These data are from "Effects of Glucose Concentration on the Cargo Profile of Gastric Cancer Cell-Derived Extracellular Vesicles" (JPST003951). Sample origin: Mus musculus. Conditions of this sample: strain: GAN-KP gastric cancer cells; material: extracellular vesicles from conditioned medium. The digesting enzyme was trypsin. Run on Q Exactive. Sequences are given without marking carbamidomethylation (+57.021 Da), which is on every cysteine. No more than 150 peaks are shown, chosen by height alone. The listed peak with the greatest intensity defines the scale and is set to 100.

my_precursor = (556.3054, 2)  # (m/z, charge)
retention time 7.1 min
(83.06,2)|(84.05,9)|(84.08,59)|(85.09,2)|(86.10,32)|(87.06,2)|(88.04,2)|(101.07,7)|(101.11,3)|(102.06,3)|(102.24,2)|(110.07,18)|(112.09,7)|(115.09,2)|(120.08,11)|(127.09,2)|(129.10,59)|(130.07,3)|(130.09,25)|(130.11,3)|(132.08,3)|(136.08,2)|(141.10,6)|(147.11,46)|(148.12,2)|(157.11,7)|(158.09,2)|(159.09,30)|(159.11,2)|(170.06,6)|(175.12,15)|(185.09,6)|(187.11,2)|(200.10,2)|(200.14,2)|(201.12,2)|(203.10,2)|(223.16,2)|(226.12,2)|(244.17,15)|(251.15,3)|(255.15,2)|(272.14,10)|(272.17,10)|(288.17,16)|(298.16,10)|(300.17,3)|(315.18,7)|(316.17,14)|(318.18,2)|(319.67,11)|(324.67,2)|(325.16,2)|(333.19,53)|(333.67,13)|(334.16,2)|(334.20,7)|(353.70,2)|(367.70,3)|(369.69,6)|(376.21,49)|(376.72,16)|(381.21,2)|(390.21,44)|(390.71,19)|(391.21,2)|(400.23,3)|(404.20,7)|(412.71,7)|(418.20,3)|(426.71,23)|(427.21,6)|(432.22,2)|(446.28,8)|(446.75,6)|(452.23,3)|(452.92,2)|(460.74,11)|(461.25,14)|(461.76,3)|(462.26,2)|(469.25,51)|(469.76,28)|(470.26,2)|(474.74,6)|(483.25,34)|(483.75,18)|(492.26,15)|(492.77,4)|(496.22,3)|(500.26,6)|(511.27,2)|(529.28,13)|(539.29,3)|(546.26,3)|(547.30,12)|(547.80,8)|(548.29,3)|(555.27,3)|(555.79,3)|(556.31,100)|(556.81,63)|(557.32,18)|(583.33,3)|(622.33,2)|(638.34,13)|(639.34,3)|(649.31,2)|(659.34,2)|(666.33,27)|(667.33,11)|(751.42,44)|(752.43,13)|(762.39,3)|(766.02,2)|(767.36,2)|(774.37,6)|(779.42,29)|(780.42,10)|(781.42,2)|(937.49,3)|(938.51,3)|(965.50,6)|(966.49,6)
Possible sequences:
1. RDKEHLWK (99%)
Modifications: none
Chemical formula: C50H78N16O13
Monoisotopic mass: 1110.5934 Da
Error: +2.5 ppm
Cleavages seen: 6 of 7
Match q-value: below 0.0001
Protein's organism: Mus musculus
Neutral mass: 1110.596 Da
Order taken from the database: R1-D2
Annotation: 556.31: p++; 556.81: p++ isotope; 129.10: y1-H2O; 84.08: immonium K-NH3; 333.19: y2; 147.11: y1; 751.42: a6; 390.21: b6++; 483.25: b7++; 86.10: immonium L/I; 159.09: immonium W; 779.42: b6; 666.33: b5; 130.09: y1-NH3; 390.71: b6++ isotope; 483.75: b7++ isotope; 110.07: immonium H; 316.17: y2-NH3; 529.28: b4; 638.34: a5; 752.43: a6 isotope; 333.67: b5++; 547.30: p-H2O++; 667.33: b5 isotope; 272.14: b2; 780.42: b6 isotope; 272.17: int(LW-CO); 84.05: immonium E-H2O; 446.28: y3; 334.20: y2 isotope; 315.18: y2-H2O; 112.09: immonium R-NH3; 965.50: b7; 474.74: b7-NH3++; 130.11: y1-H2O isotope; 937.49: y7-H2O; 762.39: b6-NH3; 583.33: y4; 101.11: immonium K; 251.15: int(HL); 102.06: immonium E; 400.23: b3; 300.17: int(LW); 639.34: a5 isotope; 649.31: b5-NH3; 85.09: immonium K-NH3 isotope; 223.16: int(HL-CO); 324.67: b5-H2O++; 391.21: b6++ 2nd isotope; 511.27: b4-H2O; 381.21: b6-H2O++; 148.12: y1 isotope; 781.42: b6 2nd isotope; 325.16: b5-NH3++; 88.04: immonium D